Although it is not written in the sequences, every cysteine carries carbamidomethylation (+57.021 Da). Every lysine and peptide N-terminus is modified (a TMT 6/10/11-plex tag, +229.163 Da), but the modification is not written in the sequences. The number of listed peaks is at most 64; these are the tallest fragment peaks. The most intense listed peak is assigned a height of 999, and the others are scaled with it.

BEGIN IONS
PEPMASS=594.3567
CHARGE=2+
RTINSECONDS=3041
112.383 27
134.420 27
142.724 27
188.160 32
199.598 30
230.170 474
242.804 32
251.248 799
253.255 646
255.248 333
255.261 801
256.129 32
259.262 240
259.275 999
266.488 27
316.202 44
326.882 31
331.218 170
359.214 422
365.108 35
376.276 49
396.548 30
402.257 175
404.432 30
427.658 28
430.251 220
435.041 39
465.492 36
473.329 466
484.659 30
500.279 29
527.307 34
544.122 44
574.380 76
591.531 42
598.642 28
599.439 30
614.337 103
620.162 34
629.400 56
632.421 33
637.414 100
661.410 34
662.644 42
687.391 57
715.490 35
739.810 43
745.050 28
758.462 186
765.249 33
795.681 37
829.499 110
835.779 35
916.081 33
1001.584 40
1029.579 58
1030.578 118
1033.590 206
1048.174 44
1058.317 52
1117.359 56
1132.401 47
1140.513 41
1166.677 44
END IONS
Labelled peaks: 376.276 -> y1 +K, 473.329 -> y2 +P, 574.380 -> y3 +T, 661.410 -> y4 +S, 758.462 -> y5 +P, 829.499 -> y6 +A, 359.214 -> b1 +E, 430.251 -> b2 +A, 527.307 -> b3 +P, 614.337 -> b4 +S, 331.218 -> a1, 402.257 -> a2, 256.129 -> internal APS, 230.170 -> intact tag
Shortlist: {"EAPSTPK": "99%"}
Formula: C47[13C]8H92N10[15N]2O16 | Mass error: +2.1 ppm | Cleavages seen: 6 of 6 | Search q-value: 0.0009 | Neutral mass: 1186.699 Da

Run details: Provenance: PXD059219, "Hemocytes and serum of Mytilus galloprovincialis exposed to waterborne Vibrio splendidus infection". The biological source of the sample is Mytilus galloprovincialis. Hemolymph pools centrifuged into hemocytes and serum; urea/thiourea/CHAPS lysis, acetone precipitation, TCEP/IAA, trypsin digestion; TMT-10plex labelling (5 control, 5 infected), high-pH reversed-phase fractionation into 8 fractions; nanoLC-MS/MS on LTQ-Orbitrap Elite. The sample: run type: fraction series; material: hemocytes; tmt mix: 5 control and 5 Vibrio splendidus infected pools; fraction: high pH fraction 4. Enzyme: trypsin. Spectra were acquired on LTQ Orbitrap Elite.